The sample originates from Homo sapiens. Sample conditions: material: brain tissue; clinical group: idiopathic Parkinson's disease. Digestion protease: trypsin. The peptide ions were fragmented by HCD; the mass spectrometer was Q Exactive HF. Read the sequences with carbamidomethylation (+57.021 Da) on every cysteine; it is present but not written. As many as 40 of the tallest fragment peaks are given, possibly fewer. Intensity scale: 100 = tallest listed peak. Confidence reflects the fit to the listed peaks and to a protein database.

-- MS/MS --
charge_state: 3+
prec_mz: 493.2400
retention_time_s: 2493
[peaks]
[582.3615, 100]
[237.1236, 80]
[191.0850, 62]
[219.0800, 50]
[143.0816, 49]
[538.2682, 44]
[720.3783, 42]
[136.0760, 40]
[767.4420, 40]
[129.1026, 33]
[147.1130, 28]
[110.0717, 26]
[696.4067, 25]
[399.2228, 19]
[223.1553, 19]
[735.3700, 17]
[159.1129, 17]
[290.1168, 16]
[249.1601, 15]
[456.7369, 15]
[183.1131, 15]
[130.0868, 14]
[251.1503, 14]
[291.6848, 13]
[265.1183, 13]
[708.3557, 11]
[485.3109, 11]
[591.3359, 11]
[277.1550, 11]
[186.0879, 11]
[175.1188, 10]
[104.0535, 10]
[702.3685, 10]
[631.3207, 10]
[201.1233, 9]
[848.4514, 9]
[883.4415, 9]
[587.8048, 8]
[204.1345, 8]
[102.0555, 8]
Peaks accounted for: 102.0555 -> a1, 110.0717 -> imm H, 136.0760 -> imm Y, 175.1188 -> y1, 399.2228 -> y6++, 456.7369 -> y7++, 538.2682 -> y8++, 587.8048 -> y9++, 631.3207 -> y10++
Likeliest peptide: ESSVYDISEHRR (confidence 99%)
Formula: C61H96N20O23 | Error: +1.7 ppm | Intensity explained: 19% | Bonds covered: 6 of 11 | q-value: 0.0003 | From protein: Glutamate receptor ionotropic, NMDA 2B (GRIN2B, Q13224) | Residues: 928-939 | Organism: Homo sapiens | Precursor neutral mass: 1476.698 Da | Order not fixed by the main ion series: E1-S2, I7-R11
Probable co-eluting peptide: SMANPPAAVK, 2+, precursor 493.26. Ions: 147.1130 -> y1, 219.0800 -> b2, 290.1168 -> b3, 485.3109 -> y5, 582.3615 -> y6, 696.4067 -> y7, 767.4420 -> y8